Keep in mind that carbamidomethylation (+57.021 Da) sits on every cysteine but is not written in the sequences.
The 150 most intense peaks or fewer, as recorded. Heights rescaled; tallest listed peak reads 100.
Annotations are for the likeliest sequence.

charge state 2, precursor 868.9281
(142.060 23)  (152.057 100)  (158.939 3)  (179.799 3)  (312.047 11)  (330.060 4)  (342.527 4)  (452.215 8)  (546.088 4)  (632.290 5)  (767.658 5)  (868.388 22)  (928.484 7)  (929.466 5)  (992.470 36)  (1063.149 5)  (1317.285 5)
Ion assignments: 452.215 -> y4, 992.470 -> y10, 632.290 -> b6, 928.484 -> y10-CH4SO
Matches:
* SSNTELIGNNAALSAM[Oxidation]K - low

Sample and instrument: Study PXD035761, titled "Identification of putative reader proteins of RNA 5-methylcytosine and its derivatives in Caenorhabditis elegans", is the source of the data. Biological source: Caenorhabditis elegans. Recorded for this sample: material: whole worm lysate, RNA bait pulldown; time: gravid adult; medium: NGM plates with E. coli HB101. Peptides were produced with trypsin as the protease. Measurements were performed with Q Exactive as the instrument. Where isotope peaks gave a fragment's charge, it was converted to its singly charged m/z.